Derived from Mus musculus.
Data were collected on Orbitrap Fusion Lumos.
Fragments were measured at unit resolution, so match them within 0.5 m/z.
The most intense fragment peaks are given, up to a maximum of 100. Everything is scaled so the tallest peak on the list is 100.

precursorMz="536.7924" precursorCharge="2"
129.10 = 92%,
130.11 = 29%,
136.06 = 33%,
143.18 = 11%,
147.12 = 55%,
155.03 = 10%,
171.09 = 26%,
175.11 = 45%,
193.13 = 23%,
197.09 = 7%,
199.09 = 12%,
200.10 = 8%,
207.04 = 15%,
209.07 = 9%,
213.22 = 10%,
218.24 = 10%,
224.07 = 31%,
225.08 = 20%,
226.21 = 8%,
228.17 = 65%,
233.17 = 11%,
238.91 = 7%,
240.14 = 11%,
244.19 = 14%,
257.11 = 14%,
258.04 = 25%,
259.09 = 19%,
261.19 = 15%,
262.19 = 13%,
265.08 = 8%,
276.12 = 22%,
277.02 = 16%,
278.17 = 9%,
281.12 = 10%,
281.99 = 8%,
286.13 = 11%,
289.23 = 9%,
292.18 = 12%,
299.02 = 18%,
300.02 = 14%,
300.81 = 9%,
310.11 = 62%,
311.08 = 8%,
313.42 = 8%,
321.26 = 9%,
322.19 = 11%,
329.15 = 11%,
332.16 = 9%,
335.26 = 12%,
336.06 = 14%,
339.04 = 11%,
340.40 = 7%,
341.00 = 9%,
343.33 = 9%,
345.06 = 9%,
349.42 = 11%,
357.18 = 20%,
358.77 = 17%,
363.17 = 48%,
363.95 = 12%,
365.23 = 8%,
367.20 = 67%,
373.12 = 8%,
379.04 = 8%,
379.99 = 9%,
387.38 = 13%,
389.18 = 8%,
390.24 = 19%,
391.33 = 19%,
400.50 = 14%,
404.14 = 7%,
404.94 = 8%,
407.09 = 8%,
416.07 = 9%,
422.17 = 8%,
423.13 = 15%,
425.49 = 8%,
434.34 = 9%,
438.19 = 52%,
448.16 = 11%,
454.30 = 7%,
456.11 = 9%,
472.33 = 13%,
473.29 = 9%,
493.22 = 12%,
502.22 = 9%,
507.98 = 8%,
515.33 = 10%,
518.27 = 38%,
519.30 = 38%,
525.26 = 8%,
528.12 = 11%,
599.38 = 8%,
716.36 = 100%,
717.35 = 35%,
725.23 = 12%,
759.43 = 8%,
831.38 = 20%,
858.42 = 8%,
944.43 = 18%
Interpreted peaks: none made
Interpretation: no confident match